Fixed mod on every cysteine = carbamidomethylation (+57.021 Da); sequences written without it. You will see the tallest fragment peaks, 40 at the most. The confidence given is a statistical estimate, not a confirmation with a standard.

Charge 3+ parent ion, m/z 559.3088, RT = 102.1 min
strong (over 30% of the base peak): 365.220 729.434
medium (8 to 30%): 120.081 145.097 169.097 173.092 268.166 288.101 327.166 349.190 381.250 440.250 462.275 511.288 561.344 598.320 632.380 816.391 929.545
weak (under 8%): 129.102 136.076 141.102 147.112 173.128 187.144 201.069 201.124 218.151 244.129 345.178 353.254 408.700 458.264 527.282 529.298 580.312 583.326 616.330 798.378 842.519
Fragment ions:
ion	m/z
y1 +K	147.112
y2 +A	218.151
y3 +M	349.190
y4 +I	462.275
y5 +V	561.344
y6 +A	632.380
y7 +P	729.434
y7^2	365.220
y8 +L	842.519
y9 +S	929.545
b2 +TA	173.092
b3 +A	244.129
b4 +T	345.178
b5 +I	458.264
b6 +A	529.298
b7 +S	616.330
y1-H2O	129.102
y2-NH3	201.124
b4-H2O	327.166
b5-H2O	440.250
b6-H2O	511.288
b7-H2O	598.320
b9-H2O	816.391
a2	145.097
internal-PA-CO	141.102
internal-PA	169.097
internal-PAV	268.166
internal-LPAV	381.250
internal-PAVIMA	583.326
Best candidate: TAATIASMSLPAVIMAK (high, 99%)
Modifications: none
Molecular formula: C73H130N18O22S2
Calculated mass: 1674.9048 Da
Precursor mass error: -0.2 ppm
Backbone bonds with an ion: 15 of 16
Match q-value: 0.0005
Measured neutral mass: 1674.905 Da
Residues the ladder does not order: T1-A2

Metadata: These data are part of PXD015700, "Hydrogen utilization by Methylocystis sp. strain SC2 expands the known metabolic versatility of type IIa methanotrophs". The material is from Methylocystis hydrogenophila. The proteins were cleaved with trypsin. The data come from Q Exactive.